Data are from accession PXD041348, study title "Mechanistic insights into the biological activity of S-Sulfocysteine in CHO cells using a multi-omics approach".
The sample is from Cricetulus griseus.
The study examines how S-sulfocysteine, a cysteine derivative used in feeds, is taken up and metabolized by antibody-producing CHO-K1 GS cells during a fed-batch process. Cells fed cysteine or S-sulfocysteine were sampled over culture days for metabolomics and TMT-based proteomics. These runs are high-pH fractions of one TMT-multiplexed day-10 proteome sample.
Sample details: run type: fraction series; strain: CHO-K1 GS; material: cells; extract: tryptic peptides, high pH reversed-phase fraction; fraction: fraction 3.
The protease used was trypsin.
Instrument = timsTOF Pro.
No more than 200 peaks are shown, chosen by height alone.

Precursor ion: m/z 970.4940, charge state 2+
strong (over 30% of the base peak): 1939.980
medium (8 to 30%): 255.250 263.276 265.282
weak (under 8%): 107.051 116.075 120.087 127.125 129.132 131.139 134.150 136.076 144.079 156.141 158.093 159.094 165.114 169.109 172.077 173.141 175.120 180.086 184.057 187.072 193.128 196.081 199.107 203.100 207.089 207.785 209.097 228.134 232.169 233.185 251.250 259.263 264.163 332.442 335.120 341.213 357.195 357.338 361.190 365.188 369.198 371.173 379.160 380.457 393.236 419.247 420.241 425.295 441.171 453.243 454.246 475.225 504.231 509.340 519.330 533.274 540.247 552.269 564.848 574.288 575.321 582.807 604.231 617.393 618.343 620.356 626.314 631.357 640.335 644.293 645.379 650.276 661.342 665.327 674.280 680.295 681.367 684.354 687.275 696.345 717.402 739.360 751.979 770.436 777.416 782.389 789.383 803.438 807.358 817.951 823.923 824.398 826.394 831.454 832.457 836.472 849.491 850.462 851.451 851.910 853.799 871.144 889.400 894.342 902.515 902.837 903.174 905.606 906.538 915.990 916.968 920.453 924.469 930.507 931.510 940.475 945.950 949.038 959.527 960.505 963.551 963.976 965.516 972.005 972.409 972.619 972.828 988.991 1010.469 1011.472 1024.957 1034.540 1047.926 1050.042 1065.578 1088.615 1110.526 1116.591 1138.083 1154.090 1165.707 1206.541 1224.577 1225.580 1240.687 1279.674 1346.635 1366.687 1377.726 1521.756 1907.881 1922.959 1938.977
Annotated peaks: y1+ (175.120), y3+ (361.190), y4+ (475.225), y5+ (574.288), y7+ (824.398), y8+ (1010.469), b1+ (420.241), b3+ (618.343), b4+ (717.402), b5+ (831.454), b6+ (930.507), b7+ (1116.591), b8+ (1279.674), b9+ (1366.687), y1-NH3+ (158.093), y6-NH3+ (644.293), y7-NH3+ (807.358), y10-NH3+ (1206.541), precursor+ (1939.980), Imm-Y (136.076), Imm-W (159.094), reporter (127.125), reporter (129.132), reporter (131.139), reporter (134.150), b6+ isotope (931.510), y8+ isotope (1011.472)
Proposed peptide: [TMTpro]-DPTVNVWYSVNGER
P(correct): 60%
Observed mass: 1938.973 Da